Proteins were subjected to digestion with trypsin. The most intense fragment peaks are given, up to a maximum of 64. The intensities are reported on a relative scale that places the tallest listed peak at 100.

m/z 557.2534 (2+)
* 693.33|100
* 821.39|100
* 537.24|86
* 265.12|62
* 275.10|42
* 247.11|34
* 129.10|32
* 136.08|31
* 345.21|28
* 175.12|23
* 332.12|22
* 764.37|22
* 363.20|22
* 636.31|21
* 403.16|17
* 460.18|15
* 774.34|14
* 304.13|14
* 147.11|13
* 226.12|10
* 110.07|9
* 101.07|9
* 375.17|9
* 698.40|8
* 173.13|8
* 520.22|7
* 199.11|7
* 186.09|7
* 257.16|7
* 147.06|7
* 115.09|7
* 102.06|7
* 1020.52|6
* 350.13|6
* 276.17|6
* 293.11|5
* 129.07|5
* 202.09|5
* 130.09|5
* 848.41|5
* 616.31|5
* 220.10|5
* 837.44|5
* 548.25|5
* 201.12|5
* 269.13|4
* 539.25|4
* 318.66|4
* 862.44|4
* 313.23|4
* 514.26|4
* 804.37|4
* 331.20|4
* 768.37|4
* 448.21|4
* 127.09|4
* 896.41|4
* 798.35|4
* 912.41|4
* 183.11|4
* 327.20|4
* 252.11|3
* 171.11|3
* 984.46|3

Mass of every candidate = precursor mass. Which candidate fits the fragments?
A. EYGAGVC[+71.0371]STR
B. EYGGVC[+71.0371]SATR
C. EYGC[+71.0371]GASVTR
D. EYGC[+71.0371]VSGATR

Choose A, EYGAGVC[+71.0371]STR. b and y ions matched: 12 for A, 7 for B, 7 for C and 7 for D.

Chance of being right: 0.90
Peak annotations: y1 at 175.12 | y2 at 276.17 | y3 at 363.20 | y4 at 537.24 | y5 at 636.31 | y5++ at 318.66 | y6 at 693.33 | y7 at 764.37 | y8 at 821.39 | y9 at 984.46 | b2 at 293.11 | b3 at 350.13 | y4-NH3 at 520.22 | y8-NH3 at 804.37 | b2-H2O at 275.10 | b3-H2O at 332.12 | b4-H2O at 403.16 | b5-H2O at 460.18 | a1 at 102.06 | a2 at 265.12 | internal GA-CO at 101.07 | internal GA at 129.07 | internal GAG at 186.09 | imm. Y at 136.08